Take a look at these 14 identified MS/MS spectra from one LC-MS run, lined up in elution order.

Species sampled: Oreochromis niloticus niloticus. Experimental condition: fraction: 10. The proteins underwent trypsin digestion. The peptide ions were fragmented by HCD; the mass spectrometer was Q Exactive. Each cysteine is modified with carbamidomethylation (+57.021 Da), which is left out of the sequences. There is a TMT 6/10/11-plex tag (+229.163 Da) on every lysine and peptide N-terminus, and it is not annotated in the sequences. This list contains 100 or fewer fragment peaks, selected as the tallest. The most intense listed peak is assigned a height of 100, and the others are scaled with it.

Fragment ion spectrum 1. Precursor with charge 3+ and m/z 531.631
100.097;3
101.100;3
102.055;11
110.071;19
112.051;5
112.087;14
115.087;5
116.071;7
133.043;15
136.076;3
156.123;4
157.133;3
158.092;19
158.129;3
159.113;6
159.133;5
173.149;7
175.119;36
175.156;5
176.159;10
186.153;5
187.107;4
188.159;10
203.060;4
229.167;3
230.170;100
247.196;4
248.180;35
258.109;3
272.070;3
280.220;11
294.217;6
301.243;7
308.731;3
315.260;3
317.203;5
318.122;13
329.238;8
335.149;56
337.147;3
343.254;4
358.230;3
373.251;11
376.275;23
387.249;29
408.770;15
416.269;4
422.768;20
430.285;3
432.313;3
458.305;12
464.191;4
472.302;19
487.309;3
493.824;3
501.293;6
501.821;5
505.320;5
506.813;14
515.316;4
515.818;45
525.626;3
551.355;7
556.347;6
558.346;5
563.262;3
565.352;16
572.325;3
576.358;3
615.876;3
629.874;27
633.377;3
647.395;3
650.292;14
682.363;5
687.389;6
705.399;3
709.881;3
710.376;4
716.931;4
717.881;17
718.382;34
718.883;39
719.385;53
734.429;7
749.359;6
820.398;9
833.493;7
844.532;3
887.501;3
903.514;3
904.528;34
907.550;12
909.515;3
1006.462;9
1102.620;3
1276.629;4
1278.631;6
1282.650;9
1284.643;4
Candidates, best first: {"KGEAVSVECR": "firm, 99%"}
Monoisotopic mass: 1591.8758 Da
Matched intensity: 46%
Peak annotations:
175.119 → y1
335.149 → y2
464.191 → y3
563.262 → y4
650.292 → y5
749.359 → y6
820.398 → y7
1006.462 → y9
294.217 → b1++
387.249 → b3++
844.532 → b4
422.768 → b4++
472.302 → b5++
515.818 → b6++
565.352 → b7++
629.874 → b8++
158.092 → y1-NH3
318.122 → y2-NH3
506.813 → b6-H2O++
556.347 → b7-H2O++
525.626 → precursor-H2O+++
258.109 → int GEA
102.055 → imm E
112.087 → imm R-NH3
133.043 → imm C(cam)
230.170 → cleaved tag

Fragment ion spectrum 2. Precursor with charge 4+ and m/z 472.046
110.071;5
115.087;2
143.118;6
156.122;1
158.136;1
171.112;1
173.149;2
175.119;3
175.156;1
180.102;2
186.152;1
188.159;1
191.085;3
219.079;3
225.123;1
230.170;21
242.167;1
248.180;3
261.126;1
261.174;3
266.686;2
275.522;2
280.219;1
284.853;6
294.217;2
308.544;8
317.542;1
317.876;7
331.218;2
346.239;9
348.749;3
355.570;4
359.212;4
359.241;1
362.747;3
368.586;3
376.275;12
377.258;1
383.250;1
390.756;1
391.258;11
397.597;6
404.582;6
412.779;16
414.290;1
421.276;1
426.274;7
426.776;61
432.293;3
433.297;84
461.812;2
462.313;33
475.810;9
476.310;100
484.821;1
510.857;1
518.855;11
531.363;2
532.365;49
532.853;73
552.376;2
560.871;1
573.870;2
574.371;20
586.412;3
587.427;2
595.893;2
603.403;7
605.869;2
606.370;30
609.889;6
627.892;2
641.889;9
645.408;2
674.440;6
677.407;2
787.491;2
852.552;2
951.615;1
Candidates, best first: {"KHGAVIM[Oxidation]AAVGK": "firm, 99%"}
Monoisotopic mass: 1884.1588 Da
Matched intensity: 73%
Peak annotations:
376.275 → y1
433.297 → y2
532.365 → y3
266.686 → y3++
603.403 → y4
674.440 → y5
587.427 → b1
294.217 → b1++
362.747 → b2++
242.167 → b2+++
391.258 → b3++
261.174 → b3+++
852.552 → b4
426.776 → b4++
284.853 → b4+++
951.615 → b5
476.310 → b5++
317.876 → b5+++
532.853 → b6++
355.570 → b6+++
606.370 → b7++
404.582 → b7+++
641.889 → b8++
677.407 → b9++
143.118 → int AV-CO
171.112 → int AV
191.085 → int M[Oxidation]A-CO
219.079 → int M[Oxidation]A
261.126 → int IM[Oxidation]
110.071 → imm H
230.170 → cleaved tag

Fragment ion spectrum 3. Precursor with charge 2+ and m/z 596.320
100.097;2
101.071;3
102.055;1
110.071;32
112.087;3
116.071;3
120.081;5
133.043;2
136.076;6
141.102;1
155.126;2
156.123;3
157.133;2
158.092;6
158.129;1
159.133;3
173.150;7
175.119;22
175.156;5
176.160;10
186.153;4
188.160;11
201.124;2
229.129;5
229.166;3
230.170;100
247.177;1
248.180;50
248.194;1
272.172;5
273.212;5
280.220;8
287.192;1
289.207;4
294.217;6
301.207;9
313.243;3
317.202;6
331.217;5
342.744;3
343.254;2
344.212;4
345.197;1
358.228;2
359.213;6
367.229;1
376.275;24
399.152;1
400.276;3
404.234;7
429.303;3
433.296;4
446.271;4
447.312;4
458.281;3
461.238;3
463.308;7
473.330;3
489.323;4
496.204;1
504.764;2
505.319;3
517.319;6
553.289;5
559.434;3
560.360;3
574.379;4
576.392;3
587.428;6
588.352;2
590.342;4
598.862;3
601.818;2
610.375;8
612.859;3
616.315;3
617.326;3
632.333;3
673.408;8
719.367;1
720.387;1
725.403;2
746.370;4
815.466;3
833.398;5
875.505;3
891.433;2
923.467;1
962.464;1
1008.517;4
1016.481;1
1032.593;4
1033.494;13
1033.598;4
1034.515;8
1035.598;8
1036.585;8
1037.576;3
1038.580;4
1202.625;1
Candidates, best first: {"ACVGESLAR": "good, 90%"}
Monoisotopic mass: 1190.6280 Da
Matched intensity: 30%
Peak annotations:
175.119 → y1
446.271 → y4
632.333 → y6
891.433 → y8
301.207 → b1
461.238 → b2
617.326 → b4
746.370 → b5
833.398 → b6
158.092 → y1-NH3
229.129 → y2-NH3
273.212 → a1
102.055 → imm E
112.087 → imm R-NH3
133.043 → imm C(cam)
230.170 → cleaved tag

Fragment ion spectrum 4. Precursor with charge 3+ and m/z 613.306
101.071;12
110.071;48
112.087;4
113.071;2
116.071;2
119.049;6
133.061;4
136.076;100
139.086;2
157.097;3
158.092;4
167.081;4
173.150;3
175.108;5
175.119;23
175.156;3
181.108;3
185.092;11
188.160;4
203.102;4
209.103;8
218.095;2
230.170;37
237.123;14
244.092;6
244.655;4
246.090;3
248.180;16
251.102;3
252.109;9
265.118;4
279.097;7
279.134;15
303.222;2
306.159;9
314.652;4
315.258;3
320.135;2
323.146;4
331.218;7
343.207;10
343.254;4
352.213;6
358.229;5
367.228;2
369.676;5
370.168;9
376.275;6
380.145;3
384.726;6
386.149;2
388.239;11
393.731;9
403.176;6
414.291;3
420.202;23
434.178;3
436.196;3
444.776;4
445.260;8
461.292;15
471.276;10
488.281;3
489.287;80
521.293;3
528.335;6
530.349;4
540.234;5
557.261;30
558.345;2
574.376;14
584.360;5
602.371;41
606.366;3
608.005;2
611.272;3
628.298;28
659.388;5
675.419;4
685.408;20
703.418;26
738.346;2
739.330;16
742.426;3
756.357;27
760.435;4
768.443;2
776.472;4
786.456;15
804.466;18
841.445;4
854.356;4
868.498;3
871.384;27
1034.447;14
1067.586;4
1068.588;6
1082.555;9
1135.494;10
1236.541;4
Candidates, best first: {"TGTITTYDQAHNMR": "firm, 99%"}
Monoisotopic mass: 1836.8991 Da
Matched intensity: 82%
Peak annotations:
175.119 → y1
306.159 → y2
420.202 → y3
557.261 → y4
279.134 → y4++
628.298 → y5
314.652 → y5++
756.357 → y6
871.384 → y7
436.196 → y7++
1034.447 → y8
1135.494 → y9
1236.541 → y10
331.218 → b1
388.239 → b2
489.287 → b3
602.371 → b4
703.418 → b5
804.466 → b6
1082.555 → b8
158.092 → y1-NH3
403.176 → y3-NH3
540.234 → y4-NH3
611.272 → y5-NH3
739.330 → y6-NH3
370.168 → y6-NH3++
854.356 → y7-NH3
471.276 → b3-H2O
584.360 → b4-H2O
685.408 → b5-H2O
786.456 → b6-H2O
303.222 → a1
461.292 → a3
574.376 → a4
675.419 → a5
776.472 → a6
175.108 → int TT-CO
181.108 → int AH-CO
185.092 → int TT-H2O
203.102 → int TT
209.103 → int AH
218.095 → int NM-CO
237.123 → int TY-CO
244.092 → int DQ
246.090 → int NM
251.102 → int YD-CO
252.109 → int HN
265.118 → int TY
279.097 → int YD
323.146 → int AHN
380.145 → int TYD
101.071 → imm Q
110.071 → imm H
112.087 → imm R-NH3
136.076 → imm Y
230.170 → cleaved tag

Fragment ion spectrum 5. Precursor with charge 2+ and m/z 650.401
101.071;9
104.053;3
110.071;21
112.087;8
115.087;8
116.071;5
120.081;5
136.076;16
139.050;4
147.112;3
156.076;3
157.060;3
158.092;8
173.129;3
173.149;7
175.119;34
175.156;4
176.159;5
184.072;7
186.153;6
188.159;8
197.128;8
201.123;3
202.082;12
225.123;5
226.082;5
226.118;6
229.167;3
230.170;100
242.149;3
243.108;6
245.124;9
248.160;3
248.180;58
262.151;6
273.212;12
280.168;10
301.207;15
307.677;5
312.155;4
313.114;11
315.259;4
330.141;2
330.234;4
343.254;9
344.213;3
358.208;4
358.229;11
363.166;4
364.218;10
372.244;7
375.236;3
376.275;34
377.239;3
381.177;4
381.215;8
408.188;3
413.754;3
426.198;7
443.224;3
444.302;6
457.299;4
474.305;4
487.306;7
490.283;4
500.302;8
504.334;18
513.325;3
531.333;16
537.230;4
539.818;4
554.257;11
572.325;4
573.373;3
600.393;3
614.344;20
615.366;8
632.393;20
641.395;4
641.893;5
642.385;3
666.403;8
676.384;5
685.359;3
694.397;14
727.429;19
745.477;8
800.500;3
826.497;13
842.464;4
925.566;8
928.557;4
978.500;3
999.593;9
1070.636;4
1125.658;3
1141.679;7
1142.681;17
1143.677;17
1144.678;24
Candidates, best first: {"AAQNLVVLSR": "firm, 99%"}
Monoisotopic mass: 1298.7873 Da
Matched intensity: 35%
Peak annotations:
175.119 → y1
262.151 → y2
375.236 → y3
474.305 → y4
573.373 → y5
800.500 → y7
928.557 → y8
999.593 → y9
301.207 → b1
372.244 → b2
500.302 → b3
614.344 → b4
727.429 → b5
826.497 → b6
925.566 → b7
158.092 → y1-NH3
245.124 → y2-NH3
358.208 → y3-NH3
273.212 → a1
641.395 → precursor-H2O++
641.893 → precursor-NH3++
101.071 → imm Q
112.087 → imm R-NH3
230.170 → cleaved tag

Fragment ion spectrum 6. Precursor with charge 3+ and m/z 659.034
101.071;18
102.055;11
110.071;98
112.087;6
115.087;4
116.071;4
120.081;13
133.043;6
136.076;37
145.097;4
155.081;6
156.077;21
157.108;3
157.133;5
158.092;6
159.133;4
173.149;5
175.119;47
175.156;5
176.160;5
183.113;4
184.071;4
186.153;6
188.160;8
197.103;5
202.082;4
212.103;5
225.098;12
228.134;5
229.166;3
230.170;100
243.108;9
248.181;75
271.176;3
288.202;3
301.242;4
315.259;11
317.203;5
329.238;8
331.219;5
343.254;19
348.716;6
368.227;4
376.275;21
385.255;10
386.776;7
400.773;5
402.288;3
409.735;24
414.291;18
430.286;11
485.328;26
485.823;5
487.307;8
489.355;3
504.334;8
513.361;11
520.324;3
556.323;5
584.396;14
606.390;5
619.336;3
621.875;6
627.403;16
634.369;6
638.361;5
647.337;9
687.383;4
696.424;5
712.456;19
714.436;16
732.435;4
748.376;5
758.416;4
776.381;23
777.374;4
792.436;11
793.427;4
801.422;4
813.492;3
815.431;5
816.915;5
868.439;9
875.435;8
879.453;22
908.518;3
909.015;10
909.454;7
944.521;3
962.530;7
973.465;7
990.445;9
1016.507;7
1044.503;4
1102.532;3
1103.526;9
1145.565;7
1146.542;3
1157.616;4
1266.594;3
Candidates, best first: {"LAVNSVTAGDYNRPLR": "firm, 99%"}
Monoisotopic mass: 1974.0850 Da
Matched intensity: 32%
Peak annotations:
175.119 → y1
288.202 → y2
385.255 → y3
409.735 → y6++
343.254 → b1
414.291 → b2
513.361 → b3
627.403 → b4
714.436 → b5
157.108 → y1-H2O
158.092 → y1-NH3
271.176 → y2-NH3
368.227 → y3-NH3
1145.565 → y10-NH3
696.424 → b5-H2O
315.259 → a1
112.087 → imm R-NH3
136.076 → imm Y
230.170 → cleaved tag
Further peaks fit a co-eluting peptide: VGVVQYSHSGTFQAIR, charge 3, m/z 660.03; its peaks: b3 485.328, b4 584.396, y5 634.369, b5 712.456, y7 792.436

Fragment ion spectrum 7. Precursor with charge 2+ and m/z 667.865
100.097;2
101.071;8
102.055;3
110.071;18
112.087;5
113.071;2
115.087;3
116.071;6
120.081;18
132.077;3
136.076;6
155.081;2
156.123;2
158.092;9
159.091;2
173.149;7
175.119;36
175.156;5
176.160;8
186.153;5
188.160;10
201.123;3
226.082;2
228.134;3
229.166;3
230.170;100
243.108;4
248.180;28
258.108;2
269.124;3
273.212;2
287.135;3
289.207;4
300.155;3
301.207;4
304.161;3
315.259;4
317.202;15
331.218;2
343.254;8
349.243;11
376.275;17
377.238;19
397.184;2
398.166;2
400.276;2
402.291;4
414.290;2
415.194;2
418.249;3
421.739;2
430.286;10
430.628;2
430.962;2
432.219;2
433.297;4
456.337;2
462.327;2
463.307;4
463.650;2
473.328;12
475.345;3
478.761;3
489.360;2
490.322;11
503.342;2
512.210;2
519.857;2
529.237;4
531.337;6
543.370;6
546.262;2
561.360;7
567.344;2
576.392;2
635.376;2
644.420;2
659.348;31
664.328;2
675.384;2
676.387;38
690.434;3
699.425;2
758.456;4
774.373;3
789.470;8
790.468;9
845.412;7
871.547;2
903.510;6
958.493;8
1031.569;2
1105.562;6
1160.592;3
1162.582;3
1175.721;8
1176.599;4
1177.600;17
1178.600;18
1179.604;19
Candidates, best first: {"FLADINQER": "firm, 99%"}
Monoisotopic mass: 1333.7193 Da
Matched intensity: 48%
Peak annotations:
175.119 → y1
304.161 → y2
432.219 → y3
546.262 → y4
659.348 → y5
774.373 → y6
845.412 → y7
958.493 → y8
377.238 → b1
490.322 → b2
561.360 → b3
676.387 → b4
789.470 → b5
903.510 → b6
1031.569 → b7
158.092 → y1-NH3
287.135 → y2-NH3
415.194 → y3-NH3
529.237 → y4-NH3
349.243 → a1
462.327 → a2
300.155 → int LAD
101.071 → imm Q
102.055 → imm E
112.087 → imm R-NH3
120.081 → imm F
230.170 → cleaved tag

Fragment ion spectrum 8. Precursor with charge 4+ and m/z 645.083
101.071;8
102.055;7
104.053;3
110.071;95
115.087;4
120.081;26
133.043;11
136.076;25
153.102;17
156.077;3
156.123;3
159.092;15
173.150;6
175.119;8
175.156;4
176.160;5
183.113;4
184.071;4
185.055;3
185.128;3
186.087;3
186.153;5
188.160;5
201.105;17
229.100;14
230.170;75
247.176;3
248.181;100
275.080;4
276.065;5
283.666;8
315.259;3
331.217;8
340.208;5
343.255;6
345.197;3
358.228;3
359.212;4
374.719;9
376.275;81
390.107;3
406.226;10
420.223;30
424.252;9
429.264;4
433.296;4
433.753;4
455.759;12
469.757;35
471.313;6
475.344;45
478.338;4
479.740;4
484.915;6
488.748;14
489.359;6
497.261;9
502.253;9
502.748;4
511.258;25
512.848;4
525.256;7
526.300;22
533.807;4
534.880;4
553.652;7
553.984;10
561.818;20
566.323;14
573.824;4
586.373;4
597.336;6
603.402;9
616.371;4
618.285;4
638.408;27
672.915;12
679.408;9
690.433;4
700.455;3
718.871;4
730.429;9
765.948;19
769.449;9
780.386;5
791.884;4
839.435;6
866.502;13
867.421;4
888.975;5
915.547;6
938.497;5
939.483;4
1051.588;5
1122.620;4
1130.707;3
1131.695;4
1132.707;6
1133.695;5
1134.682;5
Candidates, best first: {"QAHLCVLAANCDEPMYVK": "firm, 99%"}
Monoisotopic mass: 2576.2955 Da
Matched intensity: 55%
Peak annotations:
376.275 → y1
475.344 → y2
638.408 → y3
769.449 → y4
866.502 → y5
433.753 → y5++
358.228 → b1
429.264 → b2
566.323 → b3
283.666 → b3++
679.408 → b4
340.208 → b4++
839.435 → b5
420.223 → b5++
938.497 → b6
469.757 → b6++
1051.588 → b7
526.300 → b7++
1122.620 → b8
561.818 → b8++
597.336 → b9++
791.884 → b12++
185.128 → int LA
186.087 → int AN
201.105 → int PM-CO
229.100 → int PM
275.080 → int NC
276.065 → int CD
390.107 → int NCD
101.071 → imm Q
102.055 → imm E
104.053 → imm M
110.071 → imm H
133.043 → imm C(cam)
136.076 → imm Y
230.170 → cleaved tag

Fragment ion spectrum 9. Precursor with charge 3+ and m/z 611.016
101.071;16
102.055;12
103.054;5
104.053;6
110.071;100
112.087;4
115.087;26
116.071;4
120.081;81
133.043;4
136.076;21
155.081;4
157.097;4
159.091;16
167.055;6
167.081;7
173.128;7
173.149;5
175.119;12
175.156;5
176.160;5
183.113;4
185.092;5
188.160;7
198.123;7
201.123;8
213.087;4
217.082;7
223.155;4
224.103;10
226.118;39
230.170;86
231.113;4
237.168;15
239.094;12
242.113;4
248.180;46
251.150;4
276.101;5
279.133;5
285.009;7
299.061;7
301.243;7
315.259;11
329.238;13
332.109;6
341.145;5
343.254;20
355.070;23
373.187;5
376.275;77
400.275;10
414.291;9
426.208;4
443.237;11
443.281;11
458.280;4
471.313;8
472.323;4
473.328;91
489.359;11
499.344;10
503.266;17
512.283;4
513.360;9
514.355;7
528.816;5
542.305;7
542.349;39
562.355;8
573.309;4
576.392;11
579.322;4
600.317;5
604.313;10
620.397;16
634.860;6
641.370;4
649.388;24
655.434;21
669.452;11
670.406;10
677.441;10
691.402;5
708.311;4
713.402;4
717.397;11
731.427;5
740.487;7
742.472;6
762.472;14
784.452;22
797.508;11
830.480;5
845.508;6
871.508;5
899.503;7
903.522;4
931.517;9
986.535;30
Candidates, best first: {"LAGALSEDPQFPK": "firm, 99%"}
Monoisotopic mass: 1830.0293 Da
Matched intensity: 42%
Peak annotations:
376.275 → y1
473.328 → y2
237.168 → y2++
620.397 → y3
845.508 → y5
343.254 → b1
414.291 → b2
471.313 → b3
542.349 → b4
655.434 → b5
742.472 → b6
871.508 → b7
986.535 → b8
731.427 → y4-NH3
315.259 → a1
514.355 → a4
332.109 → int SED
341.145 → int DPQ
373.187 → int PQF
101.071 → imm Q
102.055 → imm E
120.081 → imm F
230.170 → cleaved tag

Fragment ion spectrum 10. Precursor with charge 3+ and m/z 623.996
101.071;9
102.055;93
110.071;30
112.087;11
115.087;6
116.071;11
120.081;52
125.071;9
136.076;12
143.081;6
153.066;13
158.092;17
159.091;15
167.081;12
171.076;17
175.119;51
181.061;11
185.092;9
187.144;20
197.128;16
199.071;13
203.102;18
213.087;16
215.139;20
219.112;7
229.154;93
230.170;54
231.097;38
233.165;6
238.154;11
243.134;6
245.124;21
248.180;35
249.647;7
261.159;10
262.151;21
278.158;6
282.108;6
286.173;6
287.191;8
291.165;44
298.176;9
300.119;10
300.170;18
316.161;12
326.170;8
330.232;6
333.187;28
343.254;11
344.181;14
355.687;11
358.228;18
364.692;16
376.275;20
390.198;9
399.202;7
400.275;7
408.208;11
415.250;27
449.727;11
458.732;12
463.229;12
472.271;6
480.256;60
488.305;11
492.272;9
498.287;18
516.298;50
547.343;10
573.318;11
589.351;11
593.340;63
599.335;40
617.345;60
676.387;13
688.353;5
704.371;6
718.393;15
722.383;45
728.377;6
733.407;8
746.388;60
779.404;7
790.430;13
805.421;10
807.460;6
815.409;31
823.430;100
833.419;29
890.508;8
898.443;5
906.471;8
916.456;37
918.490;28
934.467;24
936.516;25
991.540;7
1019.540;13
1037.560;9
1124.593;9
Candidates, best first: {"GAGTTESTLTEIFASR": "firm, 99%"}
Monoisotopic mass: 1868.9683 Da
Matched intensity: 66%
Peak annotations:
175.119 → y1
262.151 → y2
333.187 → y3
480.256 → y4
593.340 → y5
722.383 → y6
823.430 → y7
936.516 → y8
1037.560 → y9
1124.593 → y10
287.191 → b1
358.228 → b2
415.250 → b3
516.298 → b4
617.345 → b5
746.388 → b6
833.419 → b7
934.467 → b8
158.092 → y1-NH3
245.124 → y2-NH3
316.161 → y3-NH3
463.229 → y4-NH3
704.371 → y6-H2O
805.421 → y7-H2O
498.287 → b4-H2O
599.335 → b5-H2O
815.409 → b7-H2O
916.456 → b8-H2O
330.232 → a2
488.305 → a4
589.351 → a5
718.393 → a6
906.471 → a8
185.092 → int TT-H2O
187.144 → int TL-CO
197.128 → int TL-H2O
203.102 → int TT
213.087 → int TE-H2O
215.139 → int TL
219.112 → int FA
231.097 → int TE
233.165 → int IF-CO
243.134 → int EI
261.159 → int IF
326.170 → int LTE-H2O
344.181 → int LTE
102.055 → imm E
112.087 → imm R-NH3
120.081 → imm F
230.170 → cleaved tag

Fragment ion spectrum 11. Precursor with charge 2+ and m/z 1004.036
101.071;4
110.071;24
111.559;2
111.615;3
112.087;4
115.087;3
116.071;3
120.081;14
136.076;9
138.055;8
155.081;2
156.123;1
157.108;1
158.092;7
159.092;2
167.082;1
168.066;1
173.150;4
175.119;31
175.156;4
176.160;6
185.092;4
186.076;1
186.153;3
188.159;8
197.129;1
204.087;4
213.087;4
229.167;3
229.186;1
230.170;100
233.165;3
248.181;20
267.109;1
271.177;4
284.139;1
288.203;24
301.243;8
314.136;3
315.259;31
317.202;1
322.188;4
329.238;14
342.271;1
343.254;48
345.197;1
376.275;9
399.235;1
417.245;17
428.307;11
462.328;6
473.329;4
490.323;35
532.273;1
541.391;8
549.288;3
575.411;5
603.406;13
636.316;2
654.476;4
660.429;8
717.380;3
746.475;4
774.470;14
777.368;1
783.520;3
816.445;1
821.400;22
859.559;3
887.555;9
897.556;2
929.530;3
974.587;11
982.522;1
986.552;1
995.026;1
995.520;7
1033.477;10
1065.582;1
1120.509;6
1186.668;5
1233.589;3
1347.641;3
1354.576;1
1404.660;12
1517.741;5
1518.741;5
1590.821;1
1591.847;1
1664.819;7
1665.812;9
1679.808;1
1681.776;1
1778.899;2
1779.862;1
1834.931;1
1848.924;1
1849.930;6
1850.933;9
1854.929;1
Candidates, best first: {"IFIGNLSPDTTSDELR": "firm, 99%"}
Monoisotopic mass: 2006.0523 Da
Matched intensity: 68%
Peak annotations:
175.119 → y1
288.203 → y2
417.245 → y3
532.273 → y4
821.400 → y7
1033.477 → y9
1120.509 → y10
1233.589 → y11
1347.641 → y12
1404.660 → y13
1517.741 → y14
1664.819 → y15
343.254 → b1
490.323 → b2
603.406 → b3
660.429 → b4
774.470 → b5
887.555 → b6
974.587 → b7
1186.668 → b9
1590.821 → b13
157.108 → y1-H2O
158.092 → y1-NH3
271.177 → y2-NH3
399.235 → y3-H2O
315.259 → a1
462.328 → a2
575.411 → a3
746.475 → a5
859.559 → a6
995.026 → precursor-H2O++
995.520 → precursor-NH3++
167.082 → int SP-H2O
185.092 → int SP
213.087 → int PD
314.136 → int PDT
112.087 → imm R-NH3
120.081 → imm F
230.170 → cleaved tag
1518.741 → y14 isotope
1665.812 → y15 isotope

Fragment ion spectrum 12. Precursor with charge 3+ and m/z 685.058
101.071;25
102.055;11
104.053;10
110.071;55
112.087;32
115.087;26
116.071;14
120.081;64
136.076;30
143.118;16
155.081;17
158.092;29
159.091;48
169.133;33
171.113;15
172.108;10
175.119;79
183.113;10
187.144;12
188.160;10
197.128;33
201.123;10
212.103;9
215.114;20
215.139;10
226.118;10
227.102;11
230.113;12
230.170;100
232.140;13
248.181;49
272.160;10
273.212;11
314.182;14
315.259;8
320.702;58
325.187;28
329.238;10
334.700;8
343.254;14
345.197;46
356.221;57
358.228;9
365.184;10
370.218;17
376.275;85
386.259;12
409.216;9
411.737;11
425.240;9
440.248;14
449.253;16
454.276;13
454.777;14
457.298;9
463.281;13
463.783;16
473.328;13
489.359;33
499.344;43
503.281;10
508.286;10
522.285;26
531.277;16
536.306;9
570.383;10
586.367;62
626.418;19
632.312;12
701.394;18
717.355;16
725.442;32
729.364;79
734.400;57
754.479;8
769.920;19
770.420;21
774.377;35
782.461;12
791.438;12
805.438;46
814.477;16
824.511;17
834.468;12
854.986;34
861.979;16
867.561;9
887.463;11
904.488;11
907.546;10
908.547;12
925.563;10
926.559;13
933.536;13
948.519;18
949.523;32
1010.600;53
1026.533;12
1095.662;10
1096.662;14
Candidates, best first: {"DWWGIRPVIDAAIVGR": "firm, 99%"}
Monoisotopic mass: 2052.1472 Da
Matched intensity: 37%
Peak annotations:
175.119 → y1
232.140 → y2
586.367 → y6
701.394 → y7
814.477 → y8
1010.600 → y10
854.986 → y15++
345.197 → b1
531.277 → b2
717.355 → b3
774.377 → b4
887.463 → b5
522.285 → b6++
734.400 → b10++
769.920 → b11++
805.438 → b12++
861.979 → b13++
158.092 → y1-NH3
215.114 → y2-NH3
314.182 → y3-NH3
1026.533 → b6-NH3
503.281 → a2
425.240 → int PVID
112.087 → imm R-NH3
159.091 → imm W
230.170 → cleaved tag
770.420 → b11++ isotope

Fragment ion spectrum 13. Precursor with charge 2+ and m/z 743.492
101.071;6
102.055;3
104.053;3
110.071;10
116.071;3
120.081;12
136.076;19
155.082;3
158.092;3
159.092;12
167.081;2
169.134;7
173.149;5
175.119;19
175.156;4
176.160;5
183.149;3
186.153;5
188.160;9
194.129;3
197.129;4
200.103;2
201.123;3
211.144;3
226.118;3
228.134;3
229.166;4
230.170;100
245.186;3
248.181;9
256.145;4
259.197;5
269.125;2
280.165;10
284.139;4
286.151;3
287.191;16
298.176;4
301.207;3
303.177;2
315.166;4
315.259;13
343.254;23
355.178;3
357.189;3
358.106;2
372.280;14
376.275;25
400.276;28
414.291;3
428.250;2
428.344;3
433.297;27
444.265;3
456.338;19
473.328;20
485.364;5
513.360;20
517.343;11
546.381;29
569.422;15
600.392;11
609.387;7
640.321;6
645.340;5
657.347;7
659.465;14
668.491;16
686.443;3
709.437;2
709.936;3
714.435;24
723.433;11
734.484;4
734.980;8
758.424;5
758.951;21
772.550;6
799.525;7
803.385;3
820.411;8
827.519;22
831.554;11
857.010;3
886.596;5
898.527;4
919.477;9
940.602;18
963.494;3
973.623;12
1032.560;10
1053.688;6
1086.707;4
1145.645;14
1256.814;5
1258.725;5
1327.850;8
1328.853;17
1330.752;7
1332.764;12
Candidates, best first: {"GLLSNLILGK": "firm, 99%"}
Monoisotopic mass: 1484.9696 Da
Matched intensity: 45%
Peak annotations:
376.275 → y1
433.297 → y2
546.381 → y3
659.465 → y4
772.550 → y5
886.596 → y6
973.623 → y7
1086.707 → y8
287.191 → b1
400.276 → b2
513.360 → b3
600.392 → b4
714.435 → b5
827.519 → b6
940.602 → b7
1053.688 → b8
259.197 → a1
372.280 → a2
485.364 → a3
686.443 → a5
799.525 → a6
734.484 → precursor-H2O++
734.980 → precursor-NH3++
315.166 → int LSN
428.250 → int LLSN
230.170 → cleaved tag

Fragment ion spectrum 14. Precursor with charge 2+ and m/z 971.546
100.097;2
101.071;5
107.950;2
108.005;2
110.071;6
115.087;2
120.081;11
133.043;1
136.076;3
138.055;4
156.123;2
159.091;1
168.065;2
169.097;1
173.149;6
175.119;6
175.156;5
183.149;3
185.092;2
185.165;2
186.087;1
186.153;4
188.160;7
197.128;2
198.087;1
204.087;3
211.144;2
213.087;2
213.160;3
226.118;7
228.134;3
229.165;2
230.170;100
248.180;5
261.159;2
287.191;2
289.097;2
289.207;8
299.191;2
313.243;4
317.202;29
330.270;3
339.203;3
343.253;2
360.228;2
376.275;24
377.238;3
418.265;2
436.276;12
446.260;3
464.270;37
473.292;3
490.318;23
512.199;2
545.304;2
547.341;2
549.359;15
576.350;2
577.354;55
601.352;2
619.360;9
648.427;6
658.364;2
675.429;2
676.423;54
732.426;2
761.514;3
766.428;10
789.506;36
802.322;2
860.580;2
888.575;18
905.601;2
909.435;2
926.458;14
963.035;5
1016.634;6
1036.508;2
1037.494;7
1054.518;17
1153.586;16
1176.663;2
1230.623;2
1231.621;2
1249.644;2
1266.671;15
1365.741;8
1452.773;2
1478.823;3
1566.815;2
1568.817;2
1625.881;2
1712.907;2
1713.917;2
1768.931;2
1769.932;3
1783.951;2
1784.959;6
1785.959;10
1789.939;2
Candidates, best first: {"SFLVLVQCFENK": "firm, 99%"}
Monoisotopic mass: 1941.0800 Da
Matched intensity: 79%
Peak annotations:
376.275 → y1
490.318 → y2
619.360 → y3
766.428 → y4
926.458 → y5
1054.518 → y6
1153.586 → y7
1266.671 → y8
1365.741 → y9
1478.823 → y10
1625.881 → y11
317.202 → b1
464.270 → b2
577.354 → b3
676.423 → b4
789.506 → b5
888.575 → b6
1016.634 → b7
1176.663 → b8
1452.773 → b10
1566.815 → b11
473.292 → y2-NH3
601.352 → y3-H2O
909.435 → y5-NH3
1036.508 → y6-H2O
1037.494 → y6-NH3
1249.644 → y8-NH3
446.260 → b2-H2O
289.207 → a1
436.276 → a2
549.359 → a3
648.427 → a4
761.514 → a5
860.580 → a6
963.035 → precursor-NH3++
185.165 → int LV-CO
213.160 → int LV
228.134 → int VQ
261.159 → int FL
289.097 → int QC
360.228 → int FLV
101.071 → imm Q
120.081 → imm F
133.043 → imm C(cam)
230.170 → cleaved tag